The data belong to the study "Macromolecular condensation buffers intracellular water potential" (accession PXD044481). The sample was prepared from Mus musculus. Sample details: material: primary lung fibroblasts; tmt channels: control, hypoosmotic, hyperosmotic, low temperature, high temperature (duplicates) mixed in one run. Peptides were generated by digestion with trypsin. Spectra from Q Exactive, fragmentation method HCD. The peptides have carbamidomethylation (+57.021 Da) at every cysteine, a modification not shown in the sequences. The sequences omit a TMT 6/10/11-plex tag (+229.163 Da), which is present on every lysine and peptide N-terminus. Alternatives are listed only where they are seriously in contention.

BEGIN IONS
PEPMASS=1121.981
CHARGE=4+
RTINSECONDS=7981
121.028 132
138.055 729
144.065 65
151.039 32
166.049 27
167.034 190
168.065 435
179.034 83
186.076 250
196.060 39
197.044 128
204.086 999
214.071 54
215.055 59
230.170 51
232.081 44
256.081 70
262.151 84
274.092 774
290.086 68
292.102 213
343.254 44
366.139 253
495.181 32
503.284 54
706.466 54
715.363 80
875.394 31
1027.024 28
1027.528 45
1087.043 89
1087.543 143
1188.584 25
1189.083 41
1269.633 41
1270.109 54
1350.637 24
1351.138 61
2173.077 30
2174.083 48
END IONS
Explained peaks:
- y2 +SR, 262.151
- b1 +L, 343.254
- b2 +C, 503.284
- b4 +PD, 715.363
- b5 +C, 875.394
- oxonium HexNAc fragment, 138.055
- oxonium HexNAc fragment, 144.065
- oxonium HexNAc-2H2O, 168.065
- oxonium HexNAc-H2O, 186.076
- oxonium HexNAc, 204.086
- oxonium HexHexNAc, 366.139
- Y1++, 1087.043
- Y2++, 1188.584
- Y4++, 1350.637
- Y1, 2173.077
- intact tag, 230.170
- Y1++ isotope, 1087.543
- Y2++ isotope, 1189.083
- Y4++ isotope, 1351.138
- Y1 isotope, 2174.083
Match: LCPDCPLLAPLNDSR, glycosylated (about 2515 Da of glycan, composition uncertain) 0.90
Measured neutral mass: 4483.895 Da